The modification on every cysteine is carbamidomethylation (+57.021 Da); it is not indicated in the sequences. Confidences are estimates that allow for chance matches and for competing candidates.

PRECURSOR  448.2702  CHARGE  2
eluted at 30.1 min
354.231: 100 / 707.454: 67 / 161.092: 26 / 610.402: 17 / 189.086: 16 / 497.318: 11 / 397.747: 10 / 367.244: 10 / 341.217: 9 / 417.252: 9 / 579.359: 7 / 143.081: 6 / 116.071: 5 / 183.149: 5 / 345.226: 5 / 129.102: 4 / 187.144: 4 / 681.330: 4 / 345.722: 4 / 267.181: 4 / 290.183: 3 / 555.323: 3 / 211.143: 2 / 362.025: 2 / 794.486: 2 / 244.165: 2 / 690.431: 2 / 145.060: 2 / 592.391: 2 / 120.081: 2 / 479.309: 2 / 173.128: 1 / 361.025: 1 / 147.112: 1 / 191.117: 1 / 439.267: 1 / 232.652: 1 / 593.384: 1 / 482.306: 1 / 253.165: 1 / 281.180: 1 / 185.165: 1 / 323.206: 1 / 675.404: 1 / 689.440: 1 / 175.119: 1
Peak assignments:
147.11 y1 +K
244.17 y2 +P
341.22 y3 +P
497.32 y4 +R
610.40 y5 +L
707.45 y6 +P
354.23 y6^2+
794.49 y7 +S
397.75 y7^2+
189.09 b2 +TS
555.32 b5 +PLR
129.10 y1-H2O
323.21 y3-H2O
479.31 y4-H2O
690.43 y6-NH3
161.09 a2
439.27 precursor-H2O^2+
183.15 int PL-CO
211.14 int PL
367.24 int PLR
First choice: TSPLRPPK (prob. 99%)
Molecular formula: C40H70N12O11
Calculated monoisotopic mass: 894.5287 Da
Precursor mass error: -3.2 ppm
Backbone bonds with an ion: 7 of 7
Protein: Zinc finger protein 324B (ZNF324B, Q6AW86)
Taxon: Homo sapiens
Neutral mass: 894.526 Da
Residues whose order the peaks leave open: none

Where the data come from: Sampled organism(s): Homo sapiens. Fragmented using HCD.